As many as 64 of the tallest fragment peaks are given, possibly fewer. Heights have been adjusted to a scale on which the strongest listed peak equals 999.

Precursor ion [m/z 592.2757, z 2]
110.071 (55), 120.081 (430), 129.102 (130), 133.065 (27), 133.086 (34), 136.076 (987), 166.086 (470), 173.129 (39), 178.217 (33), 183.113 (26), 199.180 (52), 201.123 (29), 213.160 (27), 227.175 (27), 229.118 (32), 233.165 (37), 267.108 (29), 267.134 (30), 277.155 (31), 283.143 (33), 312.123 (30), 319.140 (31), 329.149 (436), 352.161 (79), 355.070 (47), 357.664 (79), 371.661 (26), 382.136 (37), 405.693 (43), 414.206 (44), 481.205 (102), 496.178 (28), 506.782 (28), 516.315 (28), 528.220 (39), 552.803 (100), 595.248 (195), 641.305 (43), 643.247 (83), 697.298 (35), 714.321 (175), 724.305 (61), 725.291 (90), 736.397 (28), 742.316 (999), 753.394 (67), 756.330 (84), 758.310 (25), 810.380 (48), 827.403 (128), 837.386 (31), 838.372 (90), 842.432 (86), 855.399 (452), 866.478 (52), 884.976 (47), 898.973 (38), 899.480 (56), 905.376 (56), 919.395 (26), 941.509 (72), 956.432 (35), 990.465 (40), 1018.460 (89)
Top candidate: VDHENFIYF, probability 0.99
Calculated mass: 1182.5346 Da | Mass error: +1.9 ppm | Share of listed intensity explained: 73% | Bonds covered: 6 of 8 | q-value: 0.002 | Protein: Long-chain fatty acid transport protein 2 (SLC27A2, O14975) | Taxon: Homo sapiens
Identified fragments: 110.071: imm. H, 120.081: imm. F, 136.076: imm. Y, 166.086: y1, 267.108: int(HE), 277.155: int(IY), 329.149: y2, 352.161: b3, 371.661: b6++, 382.136: int(DHE), 481.205: b4, 496.178: int(DHEN), 528.220: int(HENF), 595.248: b5, 714.321: a6, 724.305: b6-H2O, 725.291: b6-NH3, 742.316: b6, 827.403: a7, 837.386: b7-H2O, 838.372: b7-NH3, 855.399: b7, 990.465: a8, 1018.460: b8

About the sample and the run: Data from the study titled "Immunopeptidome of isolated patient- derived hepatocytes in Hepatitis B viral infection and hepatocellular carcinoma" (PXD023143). Species of origin: Homo sapiens. Sample details: extract: HLA-I bound peptides (immunoprecipitation). Protease: none. Spectra were acquired by HCD fragmentation; the instrument was Orbitrap Fusion Lumos.